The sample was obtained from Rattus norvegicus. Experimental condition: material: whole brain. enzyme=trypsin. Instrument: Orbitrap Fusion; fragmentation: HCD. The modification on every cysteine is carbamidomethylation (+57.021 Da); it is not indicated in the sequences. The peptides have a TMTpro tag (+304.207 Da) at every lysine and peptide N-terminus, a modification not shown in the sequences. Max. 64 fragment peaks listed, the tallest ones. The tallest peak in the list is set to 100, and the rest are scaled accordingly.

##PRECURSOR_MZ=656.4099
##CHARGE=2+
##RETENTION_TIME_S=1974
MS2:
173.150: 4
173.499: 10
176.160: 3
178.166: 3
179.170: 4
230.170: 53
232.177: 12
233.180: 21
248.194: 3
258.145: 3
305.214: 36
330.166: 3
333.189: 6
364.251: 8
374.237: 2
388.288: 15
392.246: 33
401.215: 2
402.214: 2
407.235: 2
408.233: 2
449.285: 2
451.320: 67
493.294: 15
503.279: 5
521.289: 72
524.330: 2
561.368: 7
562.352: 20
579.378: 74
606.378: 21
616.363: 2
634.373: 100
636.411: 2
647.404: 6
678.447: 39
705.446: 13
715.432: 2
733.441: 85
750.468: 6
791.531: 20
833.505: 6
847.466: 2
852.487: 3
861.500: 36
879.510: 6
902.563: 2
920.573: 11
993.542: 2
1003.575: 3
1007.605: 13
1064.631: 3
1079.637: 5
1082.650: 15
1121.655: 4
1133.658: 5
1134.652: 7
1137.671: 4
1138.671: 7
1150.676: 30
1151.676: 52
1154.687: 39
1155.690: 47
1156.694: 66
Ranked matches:
1) SELVAGK (probable, 90%)
PTMs: only the fixed ones; Molecular formula: C46[13C]14H104N10[15N]4O17; Calculated mass: 1310.8055 Da; Precursor mass error: -0.2 ppm; Intensity explained: 59%; Protein: REST corepressor 2 (Rcor2, A0A8L2UQT1); Order not fixed by the main ion series: A5-G6
Peak assignments:
451.32: y1
579.38: y3
678.45: y4
791.53: y5
920.57: y6
392.25: b1
521.29: b2
634.37: b3
733.44: b4
861.50: b6
561.37: y3-H2O
562.35: y3-NH3
902.56: y6-H2O
503.28: b2-H2O
616.36: b3-H2O
715.43: b4-H2O
364.25: a1
493.29: a2
606.38: a3
705.45: a4
833.51: a6
647.40: prec-H2O^2+
305.21: intact tag